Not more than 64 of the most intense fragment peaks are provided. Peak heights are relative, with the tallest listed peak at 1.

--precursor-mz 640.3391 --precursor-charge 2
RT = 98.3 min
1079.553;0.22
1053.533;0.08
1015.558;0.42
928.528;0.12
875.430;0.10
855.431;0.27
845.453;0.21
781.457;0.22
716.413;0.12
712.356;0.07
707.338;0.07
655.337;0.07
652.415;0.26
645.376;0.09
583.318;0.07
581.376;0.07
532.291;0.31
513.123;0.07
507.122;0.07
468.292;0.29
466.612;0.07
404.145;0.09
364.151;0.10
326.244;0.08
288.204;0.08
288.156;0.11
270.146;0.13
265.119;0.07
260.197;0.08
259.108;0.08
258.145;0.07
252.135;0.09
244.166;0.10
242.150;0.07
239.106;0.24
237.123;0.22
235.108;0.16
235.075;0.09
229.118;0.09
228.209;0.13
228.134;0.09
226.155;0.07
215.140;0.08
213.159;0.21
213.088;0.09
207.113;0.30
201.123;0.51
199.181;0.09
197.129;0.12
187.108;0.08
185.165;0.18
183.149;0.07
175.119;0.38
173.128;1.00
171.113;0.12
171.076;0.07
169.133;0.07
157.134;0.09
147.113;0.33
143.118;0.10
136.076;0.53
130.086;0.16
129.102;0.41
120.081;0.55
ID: TVSFEALPIM[+15.9949]R - 0.99
Precursor mass error: -0.4 ppm; Bonds covered: 6 of 10; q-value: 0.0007; Organism: Homo sapiens; Order not fixed by the main ion series: T1-V2, F4-E5, P8-M10
Fragment matches: {"120.081": "imm F", "173.128": "a2", "175.119": "y1", "201.123": "b2", "270.146": "b3-H2O", "288.156": "b3", "364.151": "int. SFE", "468.292": "y4-CH4SO", "532.291": "y4", "581.376": "y5-CH4SO", "645.376": "y5", "652.415": "y6-CH4SO", "716.413": "y6", "781.457": "y7-CH4SO", "928.528": "y8-CH4SO", "1015.558": "y9-CH4SO", "1079.553": "y9"}

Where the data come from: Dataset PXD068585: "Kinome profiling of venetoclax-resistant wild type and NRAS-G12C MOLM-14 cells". The sample was sourced from Homo sapiens. The study asks how acute myeloid leukemia cells become resistant to venetoclax and gilteritinib, with RAS pathway stimulation as the suspected cause. Kinome profiling by multiplexed kinase inhibitor bead enrichment compared MOLM-14 cells with wild type or G12C-mutant NRAS, either treatment-naive or venetoclax resistant. The sample: strain: MOLM-14; material: cells; genotype: NRAS G12C; extract: multiplexed kinase inhibitor bead enrichment. Proteins were subjected to digestion with trypsin. Instrument and fragmentation method: Q Exactive HF, HCD.